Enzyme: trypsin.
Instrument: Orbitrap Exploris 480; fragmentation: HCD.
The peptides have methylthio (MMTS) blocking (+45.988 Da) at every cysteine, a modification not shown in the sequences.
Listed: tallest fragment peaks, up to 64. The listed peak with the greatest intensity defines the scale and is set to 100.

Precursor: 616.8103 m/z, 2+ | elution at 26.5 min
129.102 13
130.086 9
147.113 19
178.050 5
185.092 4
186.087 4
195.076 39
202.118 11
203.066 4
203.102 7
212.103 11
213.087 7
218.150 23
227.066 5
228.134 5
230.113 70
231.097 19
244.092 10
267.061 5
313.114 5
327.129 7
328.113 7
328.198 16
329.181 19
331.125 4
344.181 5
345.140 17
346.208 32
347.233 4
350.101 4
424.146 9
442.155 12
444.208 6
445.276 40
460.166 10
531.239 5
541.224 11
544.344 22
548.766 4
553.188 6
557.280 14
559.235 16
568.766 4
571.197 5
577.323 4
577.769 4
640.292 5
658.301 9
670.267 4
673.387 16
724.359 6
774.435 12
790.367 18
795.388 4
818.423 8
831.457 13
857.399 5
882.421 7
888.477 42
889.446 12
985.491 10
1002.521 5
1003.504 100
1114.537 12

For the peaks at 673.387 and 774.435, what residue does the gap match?
The residue matching the gap of 101.048 is threonine (T), residue mass 101.048.

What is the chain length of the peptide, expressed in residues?
Residue count: 12.

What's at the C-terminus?
Lysine (K)

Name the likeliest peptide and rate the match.
TQDGGTEVVQAK 99%

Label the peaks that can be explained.
y1 = 147.11; y2 = 218.15; y3 = 346.21; y4 = 445.28; y5 = 544.34; y6 = 673.39; y7 = 774.44; y8 = 831.46; y9 = 888.48; y10 = 1003.50; b2 = 230.11; b3 = 345.14; y1-H2O = 129.10; y1-NH3 = 130.09; y3-H2O = 328.20; y3-NH3 = 329.18; y10-H2O = 985.49; y11-NH3 = 1114.54; y11-H2O(2+) = 557.28; b2-H2O = 212.10; b2-NH3 = 213.09; b3-H2O = 327.13; b3-NH3 = 328.11; b5-NH3 = 442.16; a2 = 202.12; internal-TE-CO = 203.10; internal-VQ = 228.13; internal-TE = 231.10; internal-QD = 244.09; internal-DGGT = 331.13

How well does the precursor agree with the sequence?
The m/z calculates to 616.8095, so the error is +1.3 ppm.